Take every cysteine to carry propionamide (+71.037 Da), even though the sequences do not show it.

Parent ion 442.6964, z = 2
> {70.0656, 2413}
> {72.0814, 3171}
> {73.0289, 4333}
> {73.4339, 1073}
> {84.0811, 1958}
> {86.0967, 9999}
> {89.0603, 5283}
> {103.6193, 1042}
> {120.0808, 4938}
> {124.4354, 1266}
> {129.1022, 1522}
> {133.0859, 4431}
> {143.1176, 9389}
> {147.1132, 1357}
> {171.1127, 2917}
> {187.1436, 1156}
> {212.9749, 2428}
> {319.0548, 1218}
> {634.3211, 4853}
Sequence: KEADM(ox)M(ox)K
Probability correct: 60%
Runners-up: anything else, probability 40%
Peaks accounted for: 84.0811 -> immonium K-NH3, 129.1022 -> y1-H2O, 147.1132 -> y1

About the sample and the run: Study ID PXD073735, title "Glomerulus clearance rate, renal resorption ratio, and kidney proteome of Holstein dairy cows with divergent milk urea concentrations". This sample is of Bos taurus origin. Sample conditions: strain: German Holstein; material: kidney cortex and medulla; medium: total mixed ration, 15% crude protein. Digestion of the proteins employed trypsin. The data come from Q Exactive HF.